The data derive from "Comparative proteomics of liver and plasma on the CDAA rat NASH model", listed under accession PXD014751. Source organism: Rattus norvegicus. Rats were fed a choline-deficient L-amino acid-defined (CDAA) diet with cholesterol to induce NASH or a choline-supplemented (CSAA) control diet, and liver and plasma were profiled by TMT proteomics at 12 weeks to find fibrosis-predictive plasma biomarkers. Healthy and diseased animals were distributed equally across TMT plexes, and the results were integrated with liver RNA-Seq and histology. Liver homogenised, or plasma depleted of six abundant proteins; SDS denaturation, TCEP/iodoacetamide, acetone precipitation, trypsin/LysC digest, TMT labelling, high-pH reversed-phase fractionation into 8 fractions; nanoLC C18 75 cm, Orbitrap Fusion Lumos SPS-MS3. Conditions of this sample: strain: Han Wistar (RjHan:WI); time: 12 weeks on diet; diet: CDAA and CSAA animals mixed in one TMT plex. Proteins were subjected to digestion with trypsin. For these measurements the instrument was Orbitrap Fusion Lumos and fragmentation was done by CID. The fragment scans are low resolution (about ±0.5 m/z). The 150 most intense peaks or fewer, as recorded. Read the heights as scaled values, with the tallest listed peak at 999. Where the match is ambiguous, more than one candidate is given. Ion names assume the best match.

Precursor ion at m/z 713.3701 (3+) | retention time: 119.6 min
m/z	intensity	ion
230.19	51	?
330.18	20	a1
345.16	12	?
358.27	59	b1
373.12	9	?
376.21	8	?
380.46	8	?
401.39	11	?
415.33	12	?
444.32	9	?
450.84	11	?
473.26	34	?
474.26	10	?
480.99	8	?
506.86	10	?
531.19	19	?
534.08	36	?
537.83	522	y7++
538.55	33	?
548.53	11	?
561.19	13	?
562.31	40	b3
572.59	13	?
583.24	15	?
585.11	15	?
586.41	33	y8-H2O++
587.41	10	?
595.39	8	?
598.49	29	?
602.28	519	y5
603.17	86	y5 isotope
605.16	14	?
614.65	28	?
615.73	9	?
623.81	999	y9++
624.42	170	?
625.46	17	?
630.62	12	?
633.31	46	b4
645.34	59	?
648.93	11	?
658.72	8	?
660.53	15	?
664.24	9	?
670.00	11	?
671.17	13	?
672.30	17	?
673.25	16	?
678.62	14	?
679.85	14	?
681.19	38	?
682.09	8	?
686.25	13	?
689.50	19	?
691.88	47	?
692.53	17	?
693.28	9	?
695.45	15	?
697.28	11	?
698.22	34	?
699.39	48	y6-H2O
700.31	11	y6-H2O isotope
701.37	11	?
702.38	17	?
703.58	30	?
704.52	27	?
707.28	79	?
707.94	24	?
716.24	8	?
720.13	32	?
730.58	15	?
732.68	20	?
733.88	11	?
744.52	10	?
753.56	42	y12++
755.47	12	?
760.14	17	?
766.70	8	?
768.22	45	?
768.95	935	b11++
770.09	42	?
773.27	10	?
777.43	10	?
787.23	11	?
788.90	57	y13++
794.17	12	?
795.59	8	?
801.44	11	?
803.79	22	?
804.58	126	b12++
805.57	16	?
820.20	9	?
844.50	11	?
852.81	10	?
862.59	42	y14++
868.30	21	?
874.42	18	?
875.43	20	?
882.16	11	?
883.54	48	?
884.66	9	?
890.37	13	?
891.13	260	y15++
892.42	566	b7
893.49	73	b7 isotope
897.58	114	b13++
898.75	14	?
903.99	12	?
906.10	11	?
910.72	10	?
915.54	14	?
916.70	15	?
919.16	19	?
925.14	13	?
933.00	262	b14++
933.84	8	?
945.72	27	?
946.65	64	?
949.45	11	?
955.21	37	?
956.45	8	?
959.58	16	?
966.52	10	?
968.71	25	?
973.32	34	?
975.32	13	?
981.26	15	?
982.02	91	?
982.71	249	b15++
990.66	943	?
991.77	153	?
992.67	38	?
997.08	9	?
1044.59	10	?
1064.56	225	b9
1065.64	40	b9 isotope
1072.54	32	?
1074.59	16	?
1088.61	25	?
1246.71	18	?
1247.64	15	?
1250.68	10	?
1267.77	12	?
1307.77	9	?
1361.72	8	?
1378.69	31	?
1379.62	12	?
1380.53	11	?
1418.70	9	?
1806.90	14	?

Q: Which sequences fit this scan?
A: [TMT6plex]-QGFASGDGDK[TMT6plex]DAWAVR
Confidence in the match: almost certain

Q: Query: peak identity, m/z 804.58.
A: Identity of m/z 804.58: b12++ - the first 12 residues (QGFASGDGDKDA), charge 2+.

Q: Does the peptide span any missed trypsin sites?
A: The enzyme failed to cut after K10, giving a count of 1.

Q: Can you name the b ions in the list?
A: b1, b3, b4, b7, b9, b11, b12, b13, b14 and b15.

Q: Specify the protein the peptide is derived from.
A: Aspartate aminotransferase, mitochondrial (Got2, P00507), residues 247 to 262.